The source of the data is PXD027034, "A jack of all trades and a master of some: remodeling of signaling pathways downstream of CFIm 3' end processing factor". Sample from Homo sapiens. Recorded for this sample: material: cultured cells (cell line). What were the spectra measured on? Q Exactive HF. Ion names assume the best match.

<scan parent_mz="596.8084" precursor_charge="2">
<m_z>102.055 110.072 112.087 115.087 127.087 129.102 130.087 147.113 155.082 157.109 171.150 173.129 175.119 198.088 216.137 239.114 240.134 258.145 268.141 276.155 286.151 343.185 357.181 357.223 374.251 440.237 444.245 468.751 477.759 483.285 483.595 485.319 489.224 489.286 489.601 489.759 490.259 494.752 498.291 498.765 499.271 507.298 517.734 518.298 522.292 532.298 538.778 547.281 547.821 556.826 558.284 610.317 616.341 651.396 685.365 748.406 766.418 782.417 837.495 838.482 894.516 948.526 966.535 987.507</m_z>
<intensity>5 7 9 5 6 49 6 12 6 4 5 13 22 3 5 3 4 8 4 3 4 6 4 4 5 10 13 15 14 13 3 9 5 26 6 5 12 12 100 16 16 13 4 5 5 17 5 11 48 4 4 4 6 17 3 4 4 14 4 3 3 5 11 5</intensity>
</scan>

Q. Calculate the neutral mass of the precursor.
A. 1191.602 Da. Working: subtract the proton mass 1.00728 from the m/z, then multiply by 2.

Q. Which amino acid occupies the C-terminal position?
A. That is lysine (K).

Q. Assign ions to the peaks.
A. 102.06 (imm(E)) | 112.09 (imm(R-NH3)) | 129.10 (y(1)-H2O) | 130.09 (y(1)-NH3) | 147.11 (y(1)) | 173.13 (a(2)) | 258.15 (y(2)-H2O) | 276.16 (y(2)) | 444.25 (y(4)) | 485.32 (b(4)) | 547.82 (precursor-H3PO4++) | 610.32 (y(6)-H3PO4) | 651.40 (b(6)-H3PO4) | 766.42 (y(7)-H3PO4) | 894.52 (y(8)-H3PO4) | 948.53 (b(9)-H3PO4)

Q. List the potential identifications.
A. SIKRPS(ph)PAEK
Estimated probability: 99%

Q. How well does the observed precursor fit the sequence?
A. Theory gives m/z 596.8079; the error is then +0.8 ppm.

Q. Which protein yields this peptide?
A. Echinoderm microtubule-associated protein-like 4 (EML4, Q9HC35), residues 171 to 180.

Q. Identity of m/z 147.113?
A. That peak, m/z 147.113, is y(1): the last residue (K), charge 1+.